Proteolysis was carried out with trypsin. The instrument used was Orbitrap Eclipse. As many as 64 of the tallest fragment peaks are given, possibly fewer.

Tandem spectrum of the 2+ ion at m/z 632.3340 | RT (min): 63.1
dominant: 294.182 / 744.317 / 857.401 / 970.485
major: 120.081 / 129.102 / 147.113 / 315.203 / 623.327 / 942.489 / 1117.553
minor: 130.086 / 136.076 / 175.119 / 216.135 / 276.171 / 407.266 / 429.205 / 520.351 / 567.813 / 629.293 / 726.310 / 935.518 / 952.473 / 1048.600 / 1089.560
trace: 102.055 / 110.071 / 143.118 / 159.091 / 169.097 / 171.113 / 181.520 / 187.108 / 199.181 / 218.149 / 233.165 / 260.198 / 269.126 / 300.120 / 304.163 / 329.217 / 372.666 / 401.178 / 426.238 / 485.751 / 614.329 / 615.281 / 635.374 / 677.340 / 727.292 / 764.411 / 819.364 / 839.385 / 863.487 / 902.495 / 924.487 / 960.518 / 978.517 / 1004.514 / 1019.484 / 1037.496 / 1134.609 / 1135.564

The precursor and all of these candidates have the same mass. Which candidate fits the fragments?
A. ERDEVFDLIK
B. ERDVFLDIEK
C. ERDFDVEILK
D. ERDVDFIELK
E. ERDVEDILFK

E (ERDVEDILFK). Matched b and y ions stand at 10 for A, 8 for B, 8 for C, 10 for D and 18 for E.

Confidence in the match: confident, 99%
Labelled peaks:
m/z 147.113: y(1) +K
m/z 294.182: y(2) +F
m/z 407.266: y(3) +L
m/z 520.351: y(4) +I
m/z 635.374: y(5) +D
m/z 863.487: y(7) +VE
m/z 978.517: y(8) +D
m/z 1134.609: y(9) +R
m/z 567.813: y(9)²⁺
m/z 401.178: b(3) +ERD
m/z 629.293: b(5) +VE
m/z 744.317: b(6) +D
m/z 372.666: b(6)²⁺
m/z 857.401: b(7) +I
m/z 429.205: b(7)²⁺
m/z 970.485: b(8) +L
m/z 485.751: b(8)²⁺
m/z 1117.553: b(9) +F
m/z 129.102: y(1)-H2O
m/z 130.086: y(1)-NH3
m/z 276.171: y(2)-H2O
m/z 269.126: b(2)-NH3
m/z 726.310: b(6)-H2O
m/z 727.292: b(6)-NH3
m/z 839.385: b(7)-H2O
m/z 952.473: b(8)-H2O
m/z 102.055: a(1)
m/z 942.489: a(8)
m/z 1089.560: a(9)
m/z 623.327: precursor-H2O²⁺
m/z 120.081: F immonium